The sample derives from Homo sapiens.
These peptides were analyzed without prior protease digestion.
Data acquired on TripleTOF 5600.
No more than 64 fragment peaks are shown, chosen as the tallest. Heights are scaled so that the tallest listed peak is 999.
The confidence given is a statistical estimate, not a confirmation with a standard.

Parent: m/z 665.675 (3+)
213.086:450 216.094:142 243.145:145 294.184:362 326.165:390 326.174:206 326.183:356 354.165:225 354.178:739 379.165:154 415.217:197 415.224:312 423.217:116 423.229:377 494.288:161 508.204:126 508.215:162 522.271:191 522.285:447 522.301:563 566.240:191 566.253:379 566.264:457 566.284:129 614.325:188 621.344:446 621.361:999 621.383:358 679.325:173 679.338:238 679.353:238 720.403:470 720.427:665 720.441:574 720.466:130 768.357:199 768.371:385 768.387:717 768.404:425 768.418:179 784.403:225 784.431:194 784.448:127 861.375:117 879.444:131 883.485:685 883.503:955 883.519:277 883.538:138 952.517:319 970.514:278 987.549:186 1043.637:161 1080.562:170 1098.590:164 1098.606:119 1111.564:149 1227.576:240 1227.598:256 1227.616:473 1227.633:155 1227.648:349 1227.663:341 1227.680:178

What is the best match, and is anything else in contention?
VPPVEVVYSQEPGAQPDLA - 0.99

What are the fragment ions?
b3 at 294.184; int(PVE) at 326.174; int(PGAQ) at 354.178; int(YSQ) at 379.165; y4 at 415.217; int(PPVE) at 423.217; int(YSQE) at 508.204; b5 at 522.285; int(PGAQPD) at 566.253; y6 at 614.325; b6 at 621.361; b7 at 720.427; y8 at 768.387; y9-H2O at 879.444; b8 at 883.485; b9-H2O at 952.517; b9 at 970.514; b10-H2O at 1080.562; b10 at 1098.590; b11 at 1227.633

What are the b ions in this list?
b3, b5, b6, b7, b8, b9, b10 and b11.

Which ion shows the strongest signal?
m/z 621.361 corresponds to b6, i.e. the first 6 residues (VPPVEV), charge 1+.

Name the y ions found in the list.
y4, y6 and y8.

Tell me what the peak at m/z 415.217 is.
m/z 415.217 is due to y4, that is, the last 4 residues (PDLA), charge 1+.